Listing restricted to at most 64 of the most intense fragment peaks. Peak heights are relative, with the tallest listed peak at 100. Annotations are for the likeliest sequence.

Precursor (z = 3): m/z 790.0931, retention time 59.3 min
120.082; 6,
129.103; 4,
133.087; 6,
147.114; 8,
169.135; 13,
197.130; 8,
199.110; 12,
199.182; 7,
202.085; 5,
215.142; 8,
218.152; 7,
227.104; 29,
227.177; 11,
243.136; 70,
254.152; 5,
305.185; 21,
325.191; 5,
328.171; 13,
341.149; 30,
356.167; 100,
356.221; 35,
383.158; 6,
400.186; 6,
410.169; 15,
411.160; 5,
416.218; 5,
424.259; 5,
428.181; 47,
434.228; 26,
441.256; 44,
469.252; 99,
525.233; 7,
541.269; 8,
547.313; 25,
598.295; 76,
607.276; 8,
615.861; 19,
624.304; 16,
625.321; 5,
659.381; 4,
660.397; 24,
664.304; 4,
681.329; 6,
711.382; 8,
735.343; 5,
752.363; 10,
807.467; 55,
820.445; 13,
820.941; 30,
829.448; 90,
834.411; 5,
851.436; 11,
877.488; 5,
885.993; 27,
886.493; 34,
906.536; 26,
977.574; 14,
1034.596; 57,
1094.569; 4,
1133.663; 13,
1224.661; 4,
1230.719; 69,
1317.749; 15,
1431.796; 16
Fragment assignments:
m/z 147.11: y1
m/z 218.15: y2
m/z 305.19: y3
m/z 434.23: y4
m/z 547.31: y5
m/z 660.40: y6
m/z 807.47: y7
m/z 906.54: y8
m/z 977.57: y9
m/z 1034.60: y10
m/z 1133.66: y11
m/z 1230.72: y12
m/z 615.86: y12 2+
m/z 1317.75: y13
m/z 659.38: y13 2+
m/z 1431.80: y14
m/z 829.45: y16 2+
m/z 885.99: y17 2+
m/z 356.17: b3
m/z 469.25: b4
m/z 598.30: b5
m/z 711.38: b6
m/z 129.10: y1-H2O
m/z 416.22: y4-H2O
m/z 820.45: y16-H2O 2+
m/z 820.94: y16-NH3 2+
m/z 328.17: a3
m/z 441.26: a4
m/z 169.14: internal PV-CO
m/z 197.13: internal PV
m/z 199.11: internal PE-CO
m/z 199.18: internal LL-CO
m/z 202.09: internal NS
m/z 215.14: internal LE-CO
m/z 227.10: internal PE
m/z 227.18: internal LL
m/z 243.14: internal LE
m/z 254.15: internal PVG
m/z 325.19: internal PVGA
m/z 341.15: internal PEN
m/z 356.22: internal LLE
m/z 424.26: internal PVGAV
m/z 428.18: internal PENS
m/z 525.23: internal PENSP
m/z 624.30: internal PENSPV
m/z 120.08: imm F
m/z 886.49: y17 2+ M+1
Top candidate: [Gln->pyro-Glu]-QMLLEIPENSPVGAVFLLESAK (0.99)
Modifications: cyclisation to pyroglutamate on the N-terminus; Monoisotopic mass: 2367.2396 Da; Mass error: +7.5 ppm; Explained intensity: 92%; Cleavages seen: 18 of 21; Protein match: Protocadherin beta-11 (PCDHB11, Q9Y5F2); Position in protein: 137-158; Species: Homo sapiens; Observed mass: 2367.257 Da; Stretches of unproven order: Q1-L3, P7-E8

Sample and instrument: The analysed material came from Homo sapiens. The proteins had been digested by trypsin. Frag. method: HCD.